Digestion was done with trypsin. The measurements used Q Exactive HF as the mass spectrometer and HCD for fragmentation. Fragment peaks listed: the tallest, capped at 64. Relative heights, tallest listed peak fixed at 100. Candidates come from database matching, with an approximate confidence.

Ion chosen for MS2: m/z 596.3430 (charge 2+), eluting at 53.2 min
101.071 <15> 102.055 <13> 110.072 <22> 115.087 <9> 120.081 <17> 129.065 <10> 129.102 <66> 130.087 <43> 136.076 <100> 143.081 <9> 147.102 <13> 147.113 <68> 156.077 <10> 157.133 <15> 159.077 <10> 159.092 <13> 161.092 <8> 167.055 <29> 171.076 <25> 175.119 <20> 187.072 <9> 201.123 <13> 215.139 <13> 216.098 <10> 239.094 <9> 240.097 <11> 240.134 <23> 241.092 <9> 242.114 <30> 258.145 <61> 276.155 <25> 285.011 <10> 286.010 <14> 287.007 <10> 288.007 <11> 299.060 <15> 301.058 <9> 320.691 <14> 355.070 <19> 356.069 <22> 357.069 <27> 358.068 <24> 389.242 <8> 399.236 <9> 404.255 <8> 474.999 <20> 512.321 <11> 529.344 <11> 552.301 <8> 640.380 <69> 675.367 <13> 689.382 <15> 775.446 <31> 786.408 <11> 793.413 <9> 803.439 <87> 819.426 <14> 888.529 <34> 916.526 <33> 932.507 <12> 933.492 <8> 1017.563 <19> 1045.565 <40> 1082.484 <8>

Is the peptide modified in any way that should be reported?
Modifications to report: none.

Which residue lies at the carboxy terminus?
Lysine (K)

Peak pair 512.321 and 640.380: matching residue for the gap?
The observed gap, 128.059, agrees with the residue mass of glutamine (Q), 128.059.

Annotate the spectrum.
147.113 -> y(1) +K, 276.155 -> y(2) +E, 389.242 -> y(3) +I, 552.301 -> y(4) +Y, 399.236 -> b(3) +RLE, 512.321 -> b(4) +L, 640.380 -> b(5) +Q, 320.691 -> b(5)^2+, 803.439 -> b(6) +Y, 916.526 -> b(7) +I, 1045.565 -> b(8) +E, 129.102 -> y(1)-H2O, 130.087 -> y(1)-NH3, 258.145 -> y(2)-H2O, 775.446 -> y(6)-H2O, 1017.563 -> y(8)-H2O, 786.408 -> b(6)-NH3, 888.529 -> a(7), 101.071 -> imm. Q, 102.055 -> imm. E, 136.076 -> imm. Y

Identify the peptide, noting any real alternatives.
{"RLELQYIEK": "99%"}

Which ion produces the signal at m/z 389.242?
The annotation at m/z 389.242 is y(3), which stands for the last 3 residues (IEK), charge 1+.

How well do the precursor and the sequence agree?
We calculate m/z 596.3402, so the error is +4.6 ppm.